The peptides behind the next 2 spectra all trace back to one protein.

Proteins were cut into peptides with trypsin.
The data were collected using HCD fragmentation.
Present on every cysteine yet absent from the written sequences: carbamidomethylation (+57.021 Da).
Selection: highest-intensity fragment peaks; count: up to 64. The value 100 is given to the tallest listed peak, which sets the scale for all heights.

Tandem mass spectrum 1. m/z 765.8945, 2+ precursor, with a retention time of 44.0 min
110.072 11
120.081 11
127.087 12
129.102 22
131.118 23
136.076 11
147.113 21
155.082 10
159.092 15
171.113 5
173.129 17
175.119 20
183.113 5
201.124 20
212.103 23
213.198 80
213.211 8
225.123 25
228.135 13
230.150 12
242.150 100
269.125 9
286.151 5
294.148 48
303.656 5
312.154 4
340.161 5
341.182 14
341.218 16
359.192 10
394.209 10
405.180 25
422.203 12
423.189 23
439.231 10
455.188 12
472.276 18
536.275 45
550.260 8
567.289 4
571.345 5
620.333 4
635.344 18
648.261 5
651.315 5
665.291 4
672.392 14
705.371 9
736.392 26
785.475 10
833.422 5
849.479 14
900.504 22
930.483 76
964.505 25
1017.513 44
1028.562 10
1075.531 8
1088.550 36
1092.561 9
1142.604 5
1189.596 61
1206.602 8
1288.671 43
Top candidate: LGGPNQDLTVLEM(ox)K
Reliability: 99%
Fragment annotation:
y1-18: 129.102
y1: 147.113
b2: 171.113
internal-GGP: 212.103
b3: 228.135
y2-64: 230.150
internal-GPN: 269.125
y2: 294.148
internal-PNQ: 340.161
y3-64: 359.192
y3-18: 405.180
b5-17: 422.203
y3: 423.189
b5: 439.231
internal-PNQD: 455.188
y4-64: 472.276
y4: 536.275
b6-17: 550.260
b6: 567.289
y5-64: 571.345
y5: 635.344
b7-17: 665.291
y6-64: 672.392
y6: 736.392
y7-64: 785.475
y7: 849.479
y8-64: 900.504
y8: 964.505
y9-64: 1028.562
y9-17: 1075.531
y9: 1092.561
y10-64: 1142.604
y10: 1206.602

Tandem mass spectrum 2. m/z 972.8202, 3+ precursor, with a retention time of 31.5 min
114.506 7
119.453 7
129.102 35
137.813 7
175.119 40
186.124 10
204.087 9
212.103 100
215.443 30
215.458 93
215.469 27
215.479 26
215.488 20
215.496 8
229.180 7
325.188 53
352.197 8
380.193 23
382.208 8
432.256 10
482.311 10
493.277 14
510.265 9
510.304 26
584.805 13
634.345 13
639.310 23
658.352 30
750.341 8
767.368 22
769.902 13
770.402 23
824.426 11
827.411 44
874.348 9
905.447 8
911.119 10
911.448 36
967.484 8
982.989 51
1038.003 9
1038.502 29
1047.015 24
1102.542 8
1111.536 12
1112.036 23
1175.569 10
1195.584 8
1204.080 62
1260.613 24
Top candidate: GKPNIGQEQPVDDAAEVPQREPEKER
Reliability: 99%
Fragment annotation:
y1: 175.119
b2: 186.124
internal-PN: 212.103
internal-PNI: 325.188
b4-17: 380.193
internal-PNIG: 382.208
y3: 432.256
a5: 482.311
b5-17: 493.277
internal-PNIGQ: 510.265
b5: 510.304
y9(2+): 584.805
y10(2+): 634.345
internal-PNIGQE: 639.310
y5: 658.352
y13(2+): 769.902
y13(2+) isotope: 770.402
b8: 824.426
y14(2+): 827.411
y24(3+): 911.119
y17(2+): 982.989
y18-18(2+): 1038.003
y18-17(2+): 1038.502
y18(2+): 1047.015
y19-18(2+): 1102.542
y19(2+): 1111.536
y19(2+) isotope: 1112.036
y20(2+): 1175.569
y21(2+): 1204.080
y22(2+): 1260.613

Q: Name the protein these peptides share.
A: Protein OS-9 (OS9, Q13438, Homo sapiens).

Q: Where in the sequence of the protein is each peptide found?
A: GKPNIGQEQPVDDAAEVPQREPEKER (379-404), LGGPNQDLTVLEMK (550-563).

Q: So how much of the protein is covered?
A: The coverage comes to 40 of 667 residues, or 6%.